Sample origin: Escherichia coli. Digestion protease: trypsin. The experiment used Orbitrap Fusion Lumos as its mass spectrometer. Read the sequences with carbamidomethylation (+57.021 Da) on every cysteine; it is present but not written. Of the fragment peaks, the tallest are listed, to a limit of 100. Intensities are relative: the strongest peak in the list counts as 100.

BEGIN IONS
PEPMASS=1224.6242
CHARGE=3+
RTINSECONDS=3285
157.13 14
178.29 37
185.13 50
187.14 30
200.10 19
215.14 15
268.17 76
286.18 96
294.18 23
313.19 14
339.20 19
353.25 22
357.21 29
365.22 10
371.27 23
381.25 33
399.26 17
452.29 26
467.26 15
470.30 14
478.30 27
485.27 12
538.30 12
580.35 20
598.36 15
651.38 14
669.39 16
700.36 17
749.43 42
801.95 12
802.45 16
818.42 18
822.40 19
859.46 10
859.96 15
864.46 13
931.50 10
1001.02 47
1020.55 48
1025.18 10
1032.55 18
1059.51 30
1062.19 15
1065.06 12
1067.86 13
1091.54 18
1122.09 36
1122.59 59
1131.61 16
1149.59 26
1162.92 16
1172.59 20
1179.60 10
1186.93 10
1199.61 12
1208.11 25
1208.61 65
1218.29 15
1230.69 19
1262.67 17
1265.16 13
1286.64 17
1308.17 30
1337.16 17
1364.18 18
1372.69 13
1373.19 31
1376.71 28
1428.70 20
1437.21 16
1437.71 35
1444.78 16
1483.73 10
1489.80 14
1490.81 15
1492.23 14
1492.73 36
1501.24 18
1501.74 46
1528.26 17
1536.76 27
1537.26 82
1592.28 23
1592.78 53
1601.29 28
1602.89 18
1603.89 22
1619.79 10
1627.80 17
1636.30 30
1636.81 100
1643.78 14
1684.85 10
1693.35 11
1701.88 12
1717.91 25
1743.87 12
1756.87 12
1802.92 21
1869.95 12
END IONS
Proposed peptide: RTEITANSADINLEDLITQEDVVVTLSHQGYVK (confidence 90%)
PTMs: none | Chemical formula: C158H259N43O57 | Intensity explained: 12% | Bond coverage: 14 of 32
Fragment ions: b13++ (700.36); y7 (818.42); b15++ (822.40); y8 (931.50); y9 (1032.55); b10 (1059.51); y10 (1131.61); b11 (1172.59); y11 (1230.69); b12 (1286.64); y13 (1444.78); b15 (1643.78); y15-NH3 (1684.85); y15 (1701.88); b16 (1756.87); y16 (1802.92); b17 (1869.95)